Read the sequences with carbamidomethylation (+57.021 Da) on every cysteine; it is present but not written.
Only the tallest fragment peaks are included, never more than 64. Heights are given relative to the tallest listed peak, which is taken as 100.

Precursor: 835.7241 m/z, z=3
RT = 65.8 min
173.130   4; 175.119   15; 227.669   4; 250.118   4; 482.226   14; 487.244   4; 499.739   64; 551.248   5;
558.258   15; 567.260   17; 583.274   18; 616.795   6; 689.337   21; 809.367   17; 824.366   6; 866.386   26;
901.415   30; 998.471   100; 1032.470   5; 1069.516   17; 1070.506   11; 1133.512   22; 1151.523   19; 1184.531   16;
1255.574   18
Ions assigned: 175.119 is y1 | 689.337 is y5 | 901.415 is y7 | 998.471 is y8 | 499.739 is y8²⁺ | 1069.516 is y9 | 1184.531 is y10 | 1255.574 is y11 | 482.226 is b5 | 583.274 is b6 | 809.367 is b8 | 866.386 is b9 | 1151.523 is b12 | 1032.470 is b11-H2O | 1133.512 is b12-H2O
Rank 1: TPEGPTPEGPSTVADAPPDNWVDR (near certain, 98%)
Modified residues: none | Formula: C108H161N29O40 | Monoisotopic mass: 2504.1456 Da | Precursor error: +2.0 ppm | Share of listed intensity explained: 84% | Backbone bonds with an ion: 12 of 23 | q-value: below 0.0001 | Residues the ladder does not order: T1-P5, P7-E8, P10-T12, P18-D19, N20-D23

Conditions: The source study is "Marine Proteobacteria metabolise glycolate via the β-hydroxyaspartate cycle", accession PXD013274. Sample from Paracoccus denitrificans PD1222. Sample details: strain: PD1222; material: cells; time: mid-exponential phase; extract: SDS lysate, tryptic peptides (SP3). Digestion protease: trypsin. MS/MS acquired on Q Exactive.